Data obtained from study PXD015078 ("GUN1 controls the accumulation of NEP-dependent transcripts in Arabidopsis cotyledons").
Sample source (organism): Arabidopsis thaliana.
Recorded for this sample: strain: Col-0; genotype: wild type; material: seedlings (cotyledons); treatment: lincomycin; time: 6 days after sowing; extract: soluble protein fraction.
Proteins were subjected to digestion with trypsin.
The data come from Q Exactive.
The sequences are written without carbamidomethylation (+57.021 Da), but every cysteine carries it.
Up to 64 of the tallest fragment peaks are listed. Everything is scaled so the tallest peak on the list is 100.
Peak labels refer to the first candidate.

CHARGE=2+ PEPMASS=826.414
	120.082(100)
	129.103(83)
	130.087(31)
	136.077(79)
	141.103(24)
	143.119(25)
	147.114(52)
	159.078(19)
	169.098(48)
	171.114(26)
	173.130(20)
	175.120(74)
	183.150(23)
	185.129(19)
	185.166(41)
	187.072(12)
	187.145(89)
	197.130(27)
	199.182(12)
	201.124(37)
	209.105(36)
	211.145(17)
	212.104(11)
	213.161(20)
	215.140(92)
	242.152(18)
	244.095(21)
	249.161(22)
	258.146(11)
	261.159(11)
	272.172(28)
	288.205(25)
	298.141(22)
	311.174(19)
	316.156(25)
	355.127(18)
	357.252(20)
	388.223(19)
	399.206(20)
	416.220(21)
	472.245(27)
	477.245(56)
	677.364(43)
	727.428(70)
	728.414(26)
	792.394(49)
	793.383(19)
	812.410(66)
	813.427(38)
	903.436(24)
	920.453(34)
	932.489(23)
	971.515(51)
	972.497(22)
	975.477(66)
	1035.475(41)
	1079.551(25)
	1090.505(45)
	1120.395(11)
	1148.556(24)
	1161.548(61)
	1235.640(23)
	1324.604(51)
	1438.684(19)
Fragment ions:
- 175.120: y1
- 272.172: y2
- 812.410: y6
- 975.477: y7
- 1090.505: y8
- 1161.548: y9
- 1324.604: y10
- 215.140: b2
- 677.364: b6
- 197.130: b2-18
- 187.145: a2
- 136.077: Imm-Y
Possible peptides:
1. TIIYADYPEQWPR 99%
PTMs: none; Molecular formula: C78H110N18O22; Monoisotopic mass: 1650.8042 Da; Bond coverage: 8 of 12; Order taken from the database: T1-I2, P8-W11